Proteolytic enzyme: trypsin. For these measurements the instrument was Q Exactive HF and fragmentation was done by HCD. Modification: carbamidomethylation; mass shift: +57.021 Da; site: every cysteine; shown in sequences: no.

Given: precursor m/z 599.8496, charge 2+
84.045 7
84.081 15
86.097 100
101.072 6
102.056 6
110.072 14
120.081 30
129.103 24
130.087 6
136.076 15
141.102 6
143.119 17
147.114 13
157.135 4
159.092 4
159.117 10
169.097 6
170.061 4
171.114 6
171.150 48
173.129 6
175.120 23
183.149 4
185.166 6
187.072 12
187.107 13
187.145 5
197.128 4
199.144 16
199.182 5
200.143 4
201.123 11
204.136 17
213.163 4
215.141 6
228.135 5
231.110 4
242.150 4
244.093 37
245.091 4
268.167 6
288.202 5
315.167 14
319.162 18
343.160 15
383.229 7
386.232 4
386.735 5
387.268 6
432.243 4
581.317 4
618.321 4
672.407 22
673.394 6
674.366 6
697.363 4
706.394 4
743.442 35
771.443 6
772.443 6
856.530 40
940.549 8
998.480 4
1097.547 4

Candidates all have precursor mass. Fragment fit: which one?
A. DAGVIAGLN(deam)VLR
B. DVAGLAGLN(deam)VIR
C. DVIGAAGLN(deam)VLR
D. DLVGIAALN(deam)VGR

Answer: A
Match counts for b and y ions: 9 for A, 7 for B, 5 for C and 1 for D.

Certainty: very likely
Interpreted peaks: 86.097 [immonium L/I], 175.120 [y1], 187.072 [b2], 228.135 [int AGV], 242.150 [int IAG], 244.093 [b3], 288.202 [y2], 315.167 [a4], 343.160 [b4], 387.268 [y3], 672.407 [y6], 743.442 [y7], 856.530 [y8]